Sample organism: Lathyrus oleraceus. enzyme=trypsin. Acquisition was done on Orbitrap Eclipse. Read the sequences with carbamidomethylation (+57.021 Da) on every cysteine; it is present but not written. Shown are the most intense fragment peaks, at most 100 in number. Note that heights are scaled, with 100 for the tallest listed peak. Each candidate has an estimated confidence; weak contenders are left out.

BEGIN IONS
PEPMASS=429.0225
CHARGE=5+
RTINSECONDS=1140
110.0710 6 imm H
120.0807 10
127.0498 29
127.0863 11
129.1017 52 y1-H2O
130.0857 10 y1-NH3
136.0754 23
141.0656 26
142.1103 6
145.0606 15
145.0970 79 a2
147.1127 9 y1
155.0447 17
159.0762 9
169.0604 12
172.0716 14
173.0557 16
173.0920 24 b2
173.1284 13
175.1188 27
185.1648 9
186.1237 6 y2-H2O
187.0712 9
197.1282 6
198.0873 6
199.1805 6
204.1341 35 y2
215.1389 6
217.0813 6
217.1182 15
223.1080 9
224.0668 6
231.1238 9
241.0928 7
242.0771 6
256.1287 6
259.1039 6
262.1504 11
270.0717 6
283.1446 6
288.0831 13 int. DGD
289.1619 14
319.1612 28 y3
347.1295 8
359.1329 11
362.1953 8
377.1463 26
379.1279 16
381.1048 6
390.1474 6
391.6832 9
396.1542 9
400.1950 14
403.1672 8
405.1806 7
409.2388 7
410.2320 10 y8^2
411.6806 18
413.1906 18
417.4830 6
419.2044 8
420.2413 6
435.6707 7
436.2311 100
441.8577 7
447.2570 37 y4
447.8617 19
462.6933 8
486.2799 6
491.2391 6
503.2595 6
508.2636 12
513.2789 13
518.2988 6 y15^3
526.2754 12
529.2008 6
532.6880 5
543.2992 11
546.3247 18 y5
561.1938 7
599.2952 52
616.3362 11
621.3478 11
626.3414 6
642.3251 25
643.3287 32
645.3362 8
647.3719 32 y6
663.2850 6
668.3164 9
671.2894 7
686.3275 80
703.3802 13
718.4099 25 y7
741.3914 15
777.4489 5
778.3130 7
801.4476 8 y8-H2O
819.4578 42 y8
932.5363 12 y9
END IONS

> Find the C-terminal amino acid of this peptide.
K = lysine.

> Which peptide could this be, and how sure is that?
TADGDEGGKHQLITATVKDGK [0.99]
Further peaks fit a co-eluting peptide: GNSYFNR (2+, m/z 429.20): b2 172.07, y1 175.12, b3 259.10, y2 289.16, y3 436.23, y4 599.30, y5 686.33